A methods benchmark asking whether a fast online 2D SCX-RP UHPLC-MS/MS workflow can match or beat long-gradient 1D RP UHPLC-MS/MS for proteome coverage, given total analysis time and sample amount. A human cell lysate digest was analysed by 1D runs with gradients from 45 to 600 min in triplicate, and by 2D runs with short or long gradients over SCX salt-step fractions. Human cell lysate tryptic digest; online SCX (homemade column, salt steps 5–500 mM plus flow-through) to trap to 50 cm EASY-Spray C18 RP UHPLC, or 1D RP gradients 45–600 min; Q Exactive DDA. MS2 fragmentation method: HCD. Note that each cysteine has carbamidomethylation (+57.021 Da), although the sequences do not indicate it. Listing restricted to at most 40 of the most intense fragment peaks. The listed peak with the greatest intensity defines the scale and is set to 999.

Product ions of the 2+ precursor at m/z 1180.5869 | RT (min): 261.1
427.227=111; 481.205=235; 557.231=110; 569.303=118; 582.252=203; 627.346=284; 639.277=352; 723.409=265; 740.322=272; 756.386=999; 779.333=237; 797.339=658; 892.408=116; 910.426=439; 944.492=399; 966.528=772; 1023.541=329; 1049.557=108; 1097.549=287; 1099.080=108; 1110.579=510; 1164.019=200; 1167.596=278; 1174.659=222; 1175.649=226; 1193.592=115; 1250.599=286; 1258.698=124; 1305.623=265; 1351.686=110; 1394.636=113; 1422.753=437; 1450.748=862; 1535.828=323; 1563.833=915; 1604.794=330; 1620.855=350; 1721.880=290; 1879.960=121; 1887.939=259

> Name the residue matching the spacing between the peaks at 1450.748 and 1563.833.
Delta = 113.085; match: leucine or isoleucine (L/I) (residue mass 113.084).

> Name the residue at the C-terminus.
Phenylalanine (F).

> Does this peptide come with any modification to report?
No modification to report.

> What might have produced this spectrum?
RLEVEEPLGSGPSVLGTGTGGSGGF, probability 0.99

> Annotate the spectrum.
481.205 → y6
582.252 → y7
627.346 → b5
639.277 → y8
740.322 → y9
756.386 → b6
779.333 → y10-H2O
797.339 → y10
892.408 → y11-H2O
910.426 → y11
966.528 → b8
1023.541 → b9
1110.579 → b10
1167.596 → b11
1193.592 → y14
1250.599 → y15
1351.686 → b13
1394.636 → y17
1422.753 → a14
1450.748 → b14
1563.833 → b15
1604.794 → y19
1620.855 → b16
1721.880 → b17
1879.960 → b19